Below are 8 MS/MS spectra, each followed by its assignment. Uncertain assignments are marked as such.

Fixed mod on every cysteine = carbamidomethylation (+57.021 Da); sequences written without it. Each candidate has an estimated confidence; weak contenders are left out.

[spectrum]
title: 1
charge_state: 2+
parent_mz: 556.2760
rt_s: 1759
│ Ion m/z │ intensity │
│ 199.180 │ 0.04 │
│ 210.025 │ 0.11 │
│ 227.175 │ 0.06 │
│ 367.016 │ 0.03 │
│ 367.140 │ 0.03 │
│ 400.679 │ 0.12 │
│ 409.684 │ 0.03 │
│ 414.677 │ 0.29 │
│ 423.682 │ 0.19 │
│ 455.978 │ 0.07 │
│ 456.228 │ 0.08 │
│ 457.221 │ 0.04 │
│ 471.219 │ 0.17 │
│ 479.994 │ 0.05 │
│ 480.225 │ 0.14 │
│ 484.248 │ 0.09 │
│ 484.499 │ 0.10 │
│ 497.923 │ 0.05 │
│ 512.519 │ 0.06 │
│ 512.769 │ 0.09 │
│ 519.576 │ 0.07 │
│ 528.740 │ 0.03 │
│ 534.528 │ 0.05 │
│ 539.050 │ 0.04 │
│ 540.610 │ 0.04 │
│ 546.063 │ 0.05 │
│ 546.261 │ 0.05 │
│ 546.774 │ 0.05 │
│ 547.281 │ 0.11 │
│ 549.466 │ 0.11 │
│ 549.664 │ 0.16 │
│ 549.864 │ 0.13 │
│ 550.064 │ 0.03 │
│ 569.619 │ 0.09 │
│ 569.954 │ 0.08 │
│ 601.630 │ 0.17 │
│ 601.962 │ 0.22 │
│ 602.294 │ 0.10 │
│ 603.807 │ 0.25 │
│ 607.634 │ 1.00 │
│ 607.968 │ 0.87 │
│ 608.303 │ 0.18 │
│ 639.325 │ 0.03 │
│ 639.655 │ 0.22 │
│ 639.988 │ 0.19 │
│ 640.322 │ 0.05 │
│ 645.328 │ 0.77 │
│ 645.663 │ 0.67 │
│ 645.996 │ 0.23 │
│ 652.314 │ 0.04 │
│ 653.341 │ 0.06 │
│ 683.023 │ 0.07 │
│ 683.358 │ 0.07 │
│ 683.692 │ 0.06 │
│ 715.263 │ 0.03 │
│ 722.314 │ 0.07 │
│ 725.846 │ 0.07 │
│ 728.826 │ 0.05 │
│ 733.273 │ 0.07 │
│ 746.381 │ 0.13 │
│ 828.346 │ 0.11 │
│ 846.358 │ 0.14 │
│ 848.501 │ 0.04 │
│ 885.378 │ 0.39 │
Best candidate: LLYSDMVDR (confidence 0.90)
Peaks accounted for: y6 722.314 | y7 885.378 | b2 227.175 | a2 199.180 | p-H2O++ 547.281

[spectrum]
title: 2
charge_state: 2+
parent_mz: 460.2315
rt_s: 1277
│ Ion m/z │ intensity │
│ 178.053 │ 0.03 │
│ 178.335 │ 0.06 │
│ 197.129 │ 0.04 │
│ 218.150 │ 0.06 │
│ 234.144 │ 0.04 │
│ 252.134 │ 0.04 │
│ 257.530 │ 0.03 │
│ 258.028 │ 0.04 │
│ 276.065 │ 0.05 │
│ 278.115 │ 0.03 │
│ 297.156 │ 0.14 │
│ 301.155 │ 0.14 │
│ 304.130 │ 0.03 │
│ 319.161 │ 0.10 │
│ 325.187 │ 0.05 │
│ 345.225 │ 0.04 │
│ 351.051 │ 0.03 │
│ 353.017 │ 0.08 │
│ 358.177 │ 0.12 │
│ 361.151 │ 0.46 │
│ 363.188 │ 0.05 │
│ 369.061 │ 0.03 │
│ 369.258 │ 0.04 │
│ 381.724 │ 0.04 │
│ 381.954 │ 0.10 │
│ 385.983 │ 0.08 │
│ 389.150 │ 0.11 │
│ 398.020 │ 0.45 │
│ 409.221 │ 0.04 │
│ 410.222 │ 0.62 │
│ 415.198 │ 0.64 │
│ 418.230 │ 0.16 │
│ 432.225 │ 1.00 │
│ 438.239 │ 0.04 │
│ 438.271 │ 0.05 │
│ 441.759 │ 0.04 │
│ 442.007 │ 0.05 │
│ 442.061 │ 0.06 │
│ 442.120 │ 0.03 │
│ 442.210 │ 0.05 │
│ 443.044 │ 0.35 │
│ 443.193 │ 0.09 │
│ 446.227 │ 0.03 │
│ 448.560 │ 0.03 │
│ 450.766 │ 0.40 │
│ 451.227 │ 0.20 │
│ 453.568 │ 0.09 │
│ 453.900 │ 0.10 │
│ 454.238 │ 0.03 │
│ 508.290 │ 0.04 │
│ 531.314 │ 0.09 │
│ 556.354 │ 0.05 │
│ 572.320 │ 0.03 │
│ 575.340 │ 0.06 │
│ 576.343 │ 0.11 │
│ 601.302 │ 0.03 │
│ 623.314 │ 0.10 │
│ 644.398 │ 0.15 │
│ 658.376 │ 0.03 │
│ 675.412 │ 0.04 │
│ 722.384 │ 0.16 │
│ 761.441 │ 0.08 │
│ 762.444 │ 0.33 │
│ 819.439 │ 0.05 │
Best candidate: CDLIVGDK (confidence 0.99)
Peaks accounted for: y3 319.161 | y4 418.230 | y5 531.314 | y6 644.398 | b2 276.065 | b3 389.150 | b5 601.302 | a3 361.151 | p-H2O++ 451.227

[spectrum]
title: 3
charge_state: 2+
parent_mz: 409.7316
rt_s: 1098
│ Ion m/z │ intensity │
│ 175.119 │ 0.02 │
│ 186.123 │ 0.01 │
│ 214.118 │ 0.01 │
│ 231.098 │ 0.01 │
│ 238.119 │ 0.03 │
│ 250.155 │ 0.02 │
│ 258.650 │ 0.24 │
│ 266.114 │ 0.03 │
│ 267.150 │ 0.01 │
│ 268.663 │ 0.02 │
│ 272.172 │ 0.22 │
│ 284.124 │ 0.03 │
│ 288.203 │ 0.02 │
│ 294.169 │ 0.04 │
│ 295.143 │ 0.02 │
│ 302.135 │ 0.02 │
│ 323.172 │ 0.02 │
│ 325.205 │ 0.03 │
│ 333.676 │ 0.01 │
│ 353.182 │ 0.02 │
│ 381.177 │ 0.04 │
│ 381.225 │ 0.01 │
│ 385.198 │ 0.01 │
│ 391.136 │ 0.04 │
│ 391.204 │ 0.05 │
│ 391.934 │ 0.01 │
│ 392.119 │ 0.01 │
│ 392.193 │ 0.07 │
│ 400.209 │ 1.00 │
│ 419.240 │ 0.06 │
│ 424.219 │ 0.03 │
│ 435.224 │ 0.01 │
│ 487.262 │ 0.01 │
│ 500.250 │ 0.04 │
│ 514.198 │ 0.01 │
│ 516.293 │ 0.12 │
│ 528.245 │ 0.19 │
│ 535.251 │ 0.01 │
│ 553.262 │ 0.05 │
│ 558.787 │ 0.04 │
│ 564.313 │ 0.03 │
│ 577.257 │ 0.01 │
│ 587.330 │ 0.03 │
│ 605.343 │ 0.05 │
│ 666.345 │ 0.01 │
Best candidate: NVM(+15.99)VALR (confidence 0.90)
Peaks accounted for: y1 175.119 | y2 288.203 | y5 605.343 | b2 214.118 | a2 186.123

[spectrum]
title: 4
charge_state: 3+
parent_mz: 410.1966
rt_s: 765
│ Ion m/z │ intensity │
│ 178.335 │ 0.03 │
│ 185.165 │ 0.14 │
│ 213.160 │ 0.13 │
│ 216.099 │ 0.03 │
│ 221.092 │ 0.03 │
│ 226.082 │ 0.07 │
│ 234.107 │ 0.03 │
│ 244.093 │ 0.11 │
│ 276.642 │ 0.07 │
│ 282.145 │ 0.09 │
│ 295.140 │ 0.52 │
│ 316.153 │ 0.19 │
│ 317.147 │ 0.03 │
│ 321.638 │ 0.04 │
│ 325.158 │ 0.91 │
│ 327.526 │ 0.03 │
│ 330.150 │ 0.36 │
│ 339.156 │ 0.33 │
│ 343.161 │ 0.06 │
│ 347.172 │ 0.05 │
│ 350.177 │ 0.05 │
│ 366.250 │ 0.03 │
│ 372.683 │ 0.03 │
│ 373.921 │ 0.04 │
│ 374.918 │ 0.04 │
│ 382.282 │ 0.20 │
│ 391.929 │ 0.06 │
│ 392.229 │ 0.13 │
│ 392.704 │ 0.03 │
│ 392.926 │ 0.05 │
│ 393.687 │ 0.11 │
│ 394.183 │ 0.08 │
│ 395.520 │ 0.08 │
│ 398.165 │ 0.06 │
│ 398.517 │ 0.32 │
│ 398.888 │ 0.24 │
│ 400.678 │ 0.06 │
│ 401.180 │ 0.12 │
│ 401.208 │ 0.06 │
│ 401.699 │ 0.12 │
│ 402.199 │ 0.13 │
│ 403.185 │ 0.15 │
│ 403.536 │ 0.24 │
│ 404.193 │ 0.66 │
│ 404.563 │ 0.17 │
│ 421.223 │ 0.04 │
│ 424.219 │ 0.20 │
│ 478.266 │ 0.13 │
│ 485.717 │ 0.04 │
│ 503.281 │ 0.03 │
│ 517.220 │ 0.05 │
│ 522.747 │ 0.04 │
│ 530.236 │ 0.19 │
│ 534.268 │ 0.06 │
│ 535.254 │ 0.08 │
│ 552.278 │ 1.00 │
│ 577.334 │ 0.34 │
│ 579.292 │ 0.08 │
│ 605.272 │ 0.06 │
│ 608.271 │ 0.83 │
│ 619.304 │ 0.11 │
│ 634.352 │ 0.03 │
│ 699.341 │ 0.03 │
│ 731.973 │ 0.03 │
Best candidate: YHQTFQNYK (confidence 0.85)
Peaks accounted for: y3 424.219 | y4 552.278 | y4++ 276.642 | y5 699.341 | y5++ 350.177 | b4 530.236 | b5++ 339.156 | b6++ 403.185 | y4-H2O 534.268 | y4-NH3 535.254 | b5-H2O++ 330.150 | b6-H2O++ 394.183 | p-H2O+++ 404.193

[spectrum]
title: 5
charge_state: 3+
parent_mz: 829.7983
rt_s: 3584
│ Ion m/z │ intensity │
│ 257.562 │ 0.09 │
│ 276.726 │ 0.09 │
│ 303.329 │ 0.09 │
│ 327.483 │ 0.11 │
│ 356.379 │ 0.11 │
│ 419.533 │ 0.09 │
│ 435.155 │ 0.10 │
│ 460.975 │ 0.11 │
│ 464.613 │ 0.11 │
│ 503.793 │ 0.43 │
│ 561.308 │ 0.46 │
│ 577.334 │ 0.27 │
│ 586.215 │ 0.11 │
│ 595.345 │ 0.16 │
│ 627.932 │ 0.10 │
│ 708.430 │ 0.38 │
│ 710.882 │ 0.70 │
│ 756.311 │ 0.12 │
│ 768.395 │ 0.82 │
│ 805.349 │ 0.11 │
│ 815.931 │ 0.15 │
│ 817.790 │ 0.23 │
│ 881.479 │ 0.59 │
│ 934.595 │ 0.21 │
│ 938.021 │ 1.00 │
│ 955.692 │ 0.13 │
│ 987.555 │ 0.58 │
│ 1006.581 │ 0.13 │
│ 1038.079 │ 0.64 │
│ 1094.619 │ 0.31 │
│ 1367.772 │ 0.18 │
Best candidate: EGLLTVLILDGLEDPHNLGSILR (confidence 0.90)
Peaks accounted for: y9 1006.581 | y9++ 503.793 | y10++ 561.308 | y13++ 710.882 | y14++ 768.395 | y16++ 881.479 | y17++ 938.021 | y18++ 987.555 | y19++ 1038.079 | y20++ 1094.619 | y15-H2O++ 815.931 | b6-H2O 595.345 | b7-H2O 708.430 | b9-H2O 934.595

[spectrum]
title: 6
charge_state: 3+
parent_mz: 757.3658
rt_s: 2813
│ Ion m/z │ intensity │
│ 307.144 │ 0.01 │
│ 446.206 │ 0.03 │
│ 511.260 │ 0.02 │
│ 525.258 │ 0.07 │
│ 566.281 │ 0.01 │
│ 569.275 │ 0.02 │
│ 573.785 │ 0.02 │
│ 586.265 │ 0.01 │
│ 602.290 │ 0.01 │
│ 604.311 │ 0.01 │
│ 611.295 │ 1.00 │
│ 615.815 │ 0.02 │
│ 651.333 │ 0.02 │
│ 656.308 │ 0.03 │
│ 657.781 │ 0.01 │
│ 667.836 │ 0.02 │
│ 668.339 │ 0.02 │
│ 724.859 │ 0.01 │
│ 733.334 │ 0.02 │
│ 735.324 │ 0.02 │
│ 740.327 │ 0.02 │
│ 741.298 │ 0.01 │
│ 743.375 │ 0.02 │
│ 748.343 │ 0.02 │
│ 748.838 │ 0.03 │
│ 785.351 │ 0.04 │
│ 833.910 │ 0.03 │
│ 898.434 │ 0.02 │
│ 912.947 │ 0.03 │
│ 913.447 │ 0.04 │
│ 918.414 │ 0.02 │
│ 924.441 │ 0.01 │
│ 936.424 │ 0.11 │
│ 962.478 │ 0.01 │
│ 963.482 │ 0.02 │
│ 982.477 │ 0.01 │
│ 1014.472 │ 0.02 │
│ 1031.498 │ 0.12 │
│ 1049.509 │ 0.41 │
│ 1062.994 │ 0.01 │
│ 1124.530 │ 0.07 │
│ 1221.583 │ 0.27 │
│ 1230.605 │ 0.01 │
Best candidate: MSGAVGTFANIPPEIESYVCK (confidence 0.99)
Peaks accounted for: y2 307.144 | y4 569.275 | y5 656.308 | y6 785.351 | y7 898.434 | y9 1124.530 | y10 1221.583 | y10++ 611.295 | y11++ 667.836 | y12++ 724.859 | y14++ 833.910 | y16++ 912.947 | y17++ 962.478 | b5 446.206 | b10 936.424 | b11 1049.509 | y10-H2O++ 602.290 | b7-H2O 586.265 | b8-H2O 733.334 | b10-H2O 918.414 | b11-H2O 1031.498 | PPEIE internal 566.281 | y11++ isotope 668.339 | y16++ isotope 913.447

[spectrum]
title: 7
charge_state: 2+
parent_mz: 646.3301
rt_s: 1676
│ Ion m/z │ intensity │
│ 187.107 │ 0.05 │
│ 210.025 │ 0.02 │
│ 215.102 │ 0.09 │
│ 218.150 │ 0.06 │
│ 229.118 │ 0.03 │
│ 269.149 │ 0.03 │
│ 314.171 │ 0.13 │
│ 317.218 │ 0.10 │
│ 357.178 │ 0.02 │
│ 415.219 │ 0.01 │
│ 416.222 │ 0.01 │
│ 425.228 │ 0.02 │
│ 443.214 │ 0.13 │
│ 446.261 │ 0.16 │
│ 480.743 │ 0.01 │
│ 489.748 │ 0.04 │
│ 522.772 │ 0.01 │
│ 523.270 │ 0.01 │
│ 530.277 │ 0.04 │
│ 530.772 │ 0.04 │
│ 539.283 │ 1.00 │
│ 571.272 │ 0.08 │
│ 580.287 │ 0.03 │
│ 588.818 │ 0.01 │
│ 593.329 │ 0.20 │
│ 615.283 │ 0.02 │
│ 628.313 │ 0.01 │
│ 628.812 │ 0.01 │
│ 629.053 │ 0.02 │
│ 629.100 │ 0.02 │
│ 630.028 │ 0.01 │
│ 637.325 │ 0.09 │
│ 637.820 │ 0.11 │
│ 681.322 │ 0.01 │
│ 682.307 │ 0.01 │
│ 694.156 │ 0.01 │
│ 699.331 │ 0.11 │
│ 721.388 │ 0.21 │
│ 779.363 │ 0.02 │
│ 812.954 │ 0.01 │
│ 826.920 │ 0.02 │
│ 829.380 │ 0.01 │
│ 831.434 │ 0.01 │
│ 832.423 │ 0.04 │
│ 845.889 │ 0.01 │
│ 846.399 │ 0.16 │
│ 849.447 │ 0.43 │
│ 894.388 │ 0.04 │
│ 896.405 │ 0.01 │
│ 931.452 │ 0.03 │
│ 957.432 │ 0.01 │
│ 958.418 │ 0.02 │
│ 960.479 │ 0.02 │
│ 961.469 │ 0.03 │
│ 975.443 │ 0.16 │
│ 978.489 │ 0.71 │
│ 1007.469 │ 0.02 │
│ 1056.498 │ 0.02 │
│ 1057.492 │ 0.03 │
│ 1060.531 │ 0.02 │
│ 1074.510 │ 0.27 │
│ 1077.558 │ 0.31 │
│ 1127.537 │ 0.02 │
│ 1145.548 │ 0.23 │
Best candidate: DVVEQQFEVAK (confidence 0.99)
Peaks accounted for: y2 218.150 | y3 317.218 | y4 446.261 | y5 593.329 | y6 721.388 | y7 849.447 | y7++ 425.228 | y8 978.489 | y8++ 489.748 | y9 1077.558 | y9++ 539.283 | y10++ 588.818 | b2 215.102 | b3 314.171 | b4 443.214 | b5 571.272 | b6 699.331 | b7 846.399 | b8 975.443 | b9 1074.510 | b10 1145.548 | y7-H2O 831.434 | y7-NH3 832.423 | y7-H2O++ 416.222 | y8-H2O 960.479 | y8-NH3 961.469 | y8-H2O++ 480.743 | y9-NH3 1060.531 | y9-H2O++ 530.277 | y9-NH3++ 530.772 | b6-H2O 681.322 | b6-NH3 682.307 | b7-NH3 829.380 | b8-H2O 957.432 | b8-NH3 958.418 | b9-H2O 1056.498 | b9-NH3 1057.492 | b10-H2O 1127.537 | a2 187.107 | a4 415.219 | p-H2O++ 637.325 | p-NH3++ 637.820 | VE internal 229.118 | VEQ internal 357.178

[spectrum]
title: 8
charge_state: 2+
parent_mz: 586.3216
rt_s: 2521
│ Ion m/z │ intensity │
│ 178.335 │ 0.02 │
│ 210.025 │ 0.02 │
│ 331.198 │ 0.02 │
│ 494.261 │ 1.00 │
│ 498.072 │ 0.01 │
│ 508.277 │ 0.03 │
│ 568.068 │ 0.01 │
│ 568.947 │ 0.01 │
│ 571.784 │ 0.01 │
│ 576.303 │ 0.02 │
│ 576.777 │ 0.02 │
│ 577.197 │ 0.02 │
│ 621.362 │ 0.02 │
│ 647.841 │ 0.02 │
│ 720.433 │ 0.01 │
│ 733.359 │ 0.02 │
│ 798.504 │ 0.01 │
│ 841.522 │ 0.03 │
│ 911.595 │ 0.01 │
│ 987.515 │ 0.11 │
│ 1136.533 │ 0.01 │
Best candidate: ALPWESIIDK (confidence 0.60)
Peaks accounted for: y8 987.515 | y8++ 494.261

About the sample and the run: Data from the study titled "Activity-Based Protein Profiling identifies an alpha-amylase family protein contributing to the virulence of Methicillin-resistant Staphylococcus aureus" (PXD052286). organism=Staphylococcus aureus. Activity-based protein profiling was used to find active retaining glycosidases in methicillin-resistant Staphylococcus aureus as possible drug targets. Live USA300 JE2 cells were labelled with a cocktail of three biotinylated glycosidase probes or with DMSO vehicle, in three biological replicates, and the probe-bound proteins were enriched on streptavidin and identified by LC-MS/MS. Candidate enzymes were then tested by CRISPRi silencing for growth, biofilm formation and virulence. Live cells labelled with biotinylated probes (2 µM) or DMSO, lysed in RIPA, streptavidin enrichment, on-bead trypsin digestion, C18 cleanup; nanoLC C18 60 min gradient, Orbitrap Exploris 480 DDA Top20; Proteome Discoverer 2.5. Conditions of this sample: strain: USA300 JE2; material: cells; medium: tryptic soy agar with 100 mM MgCl2; time: 24 h growth; extract: streptavidin enrichment of probe-labelled proteins. The digesting enzyme was trypsin. Fragmentation: CID.